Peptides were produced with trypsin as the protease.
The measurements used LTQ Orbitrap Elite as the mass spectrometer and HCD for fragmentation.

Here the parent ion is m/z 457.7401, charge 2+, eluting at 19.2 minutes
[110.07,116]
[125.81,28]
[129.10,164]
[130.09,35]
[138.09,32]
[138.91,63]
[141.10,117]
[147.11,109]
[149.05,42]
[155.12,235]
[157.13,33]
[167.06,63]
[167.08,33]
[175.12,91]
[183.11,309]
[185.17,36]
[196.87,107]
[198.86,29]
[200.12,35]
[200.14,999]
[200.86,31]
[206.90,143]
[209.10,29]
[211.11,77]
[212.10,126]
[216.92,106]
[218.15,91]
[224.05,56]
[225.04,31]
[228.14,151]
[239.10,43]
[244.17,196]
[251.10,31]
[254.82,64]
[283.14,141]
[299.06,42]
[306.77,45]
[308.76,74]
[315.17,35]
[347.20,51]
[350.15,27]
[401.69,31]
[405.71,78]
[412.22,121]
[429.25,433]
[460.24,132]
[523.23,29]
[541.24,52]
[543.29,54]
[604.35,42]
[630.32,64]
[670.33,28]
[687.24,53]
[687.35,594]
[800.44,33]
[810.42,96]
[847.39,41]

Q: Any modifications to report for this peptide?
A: No, nothing to report.

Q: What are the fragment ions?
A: 200.14 -> a2, 687.35 -> y7, 429.25 -> y4, 129.10 -> y1-18, 228.14 -> b2, 283.14 -> internal PNA, 212.10 -> internal NP, 412.22 -> y4-17, 147.11 -> y1, 218.15 -> y2, 211.11 -> b2-17, 630.32 -> y6, 543.29 -> y5, 130.09 -> y1-17, 315.17 -> y3-17, 800.44 -> y8

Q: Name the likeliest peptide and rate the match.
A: NLGSNPNAK
Probability: 99%